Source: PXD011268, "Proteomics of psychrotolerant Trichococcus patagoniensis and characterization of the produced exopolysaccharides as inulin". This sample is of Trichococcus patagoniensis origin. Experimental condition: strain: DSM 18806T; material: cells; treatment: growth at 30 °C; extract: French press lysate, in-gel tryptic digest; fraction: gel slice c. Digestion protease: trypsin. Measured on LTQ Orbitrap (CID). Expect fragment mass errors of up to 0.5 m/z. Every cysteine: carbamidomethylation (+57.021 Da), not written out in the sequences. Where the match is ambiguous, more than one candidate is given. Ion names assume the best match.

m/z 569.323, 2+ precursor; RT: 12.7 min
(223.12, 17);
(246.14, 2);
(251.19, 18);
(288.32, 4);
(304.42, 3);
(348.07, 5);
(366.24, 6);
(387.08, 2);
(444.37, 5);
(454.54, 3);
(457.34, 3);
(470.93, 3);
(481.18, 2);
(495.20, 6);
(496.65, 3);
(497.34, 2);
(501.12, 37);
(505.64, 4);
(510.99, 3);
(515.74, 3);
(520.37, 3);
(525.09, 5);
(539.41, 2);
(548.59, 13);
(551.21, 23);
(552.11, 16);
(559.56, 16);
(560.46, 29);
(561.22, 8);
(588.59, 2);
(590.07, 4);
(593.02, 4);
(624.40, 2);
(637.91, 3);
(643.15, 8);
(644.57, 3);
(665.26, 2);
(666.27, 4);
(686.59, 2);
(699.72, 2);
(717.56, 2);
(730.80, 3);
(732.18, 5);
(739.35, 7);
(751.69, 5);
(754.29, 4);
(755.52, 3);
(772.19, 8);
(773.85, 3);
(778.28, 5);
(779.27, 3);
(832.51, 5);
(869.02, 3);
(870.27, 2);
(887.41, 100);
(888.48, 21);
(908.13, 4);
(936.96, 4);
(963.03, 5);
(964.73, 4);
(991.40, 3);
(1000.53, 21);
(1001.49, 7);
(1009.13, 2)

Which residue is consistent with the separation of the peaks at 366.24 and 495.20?
Peak-to-peak difference 128.96; matches glutamate (E), residue mass 129.04.

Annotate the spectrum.
288.32 (y2 +LR) | 772.19 (y6) | 887.41 (y7 +D) | 1000.53 (y8 +I) | 501.12 (y8^2) | 251.19 (b2 +HI) | 366.24 (b3 +D) | 495.20 (b4 +E) | 348.07 (b3-H2O) | 832.51 (b7-H2O) | 223.12 (a2) | 560.46 (precursor-H2O^2) | 888.48 (y7 isotope) | 1001.49 (y8 isotope)

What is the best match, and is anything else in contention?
{"HIDEQKVLR": "99%"}

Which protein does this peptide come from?
Bifunctional protein FolD (folD, A0A2T5IKH1), residues 103 to 111.